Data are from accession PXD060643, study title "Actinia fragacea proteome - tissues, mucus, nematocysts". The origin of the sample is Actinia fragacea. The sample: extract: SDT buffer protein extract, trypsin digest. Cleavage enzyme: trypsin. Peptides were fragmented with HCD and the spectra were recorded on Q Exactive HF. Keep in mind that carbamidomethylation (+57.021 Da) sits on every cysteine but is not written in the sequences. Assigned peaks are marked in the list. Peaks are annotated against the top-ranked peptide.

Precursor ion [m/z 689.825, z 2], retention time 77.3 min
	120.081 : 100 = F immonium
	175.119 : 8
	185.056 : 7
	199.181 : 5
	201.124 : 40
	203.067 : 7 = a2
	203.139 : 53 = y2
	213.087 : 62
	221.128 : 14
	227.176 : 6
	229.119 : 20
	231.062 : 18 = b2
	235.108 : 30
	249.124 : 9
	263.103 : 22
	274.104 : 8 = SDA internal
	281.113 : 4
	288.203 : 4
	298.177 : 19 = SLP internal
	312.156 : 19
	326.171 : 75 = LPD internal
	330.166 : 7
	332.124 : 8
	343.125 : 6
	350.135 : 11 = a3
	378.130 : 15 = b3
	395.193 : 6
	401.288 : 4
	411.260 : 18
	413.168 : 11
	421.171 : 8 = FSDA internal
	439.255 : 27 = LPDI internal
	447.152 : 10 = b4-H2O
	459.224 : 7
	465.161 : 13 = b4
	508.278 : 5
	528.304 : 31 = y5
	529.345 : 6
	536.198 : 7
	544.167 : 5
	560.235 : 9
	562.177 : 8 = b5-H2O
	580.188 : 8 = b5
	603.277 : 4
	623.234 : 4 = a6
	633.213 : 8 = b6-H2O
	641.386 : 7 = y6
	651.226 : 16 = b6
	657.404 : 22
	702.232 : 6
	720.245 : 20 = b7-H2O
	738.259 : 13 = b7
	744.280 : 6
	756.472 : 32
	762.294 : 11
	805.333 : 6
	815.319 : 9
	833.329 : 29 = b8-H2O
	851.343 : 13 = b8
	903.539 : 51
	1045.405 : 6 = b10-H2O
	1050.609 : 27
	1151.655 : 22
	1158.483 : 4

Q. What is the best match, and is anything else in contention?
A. DDFSDASLPDILA
How sure: secure

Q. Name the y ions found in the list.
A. y2, y5 and y6.

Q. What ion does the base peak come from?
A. The peak at m/z 120.081 belongs to F immonium, i.e. the immonium ion of phenylalanine.

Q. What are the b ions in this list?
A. b2, b3, b4, b5, b6, b7 and b8.

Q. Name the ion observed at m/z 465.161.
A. The ion b4 gives the peak at m/z 465.161; it corresponds to the first 4 residues (DDFS), charge 1+.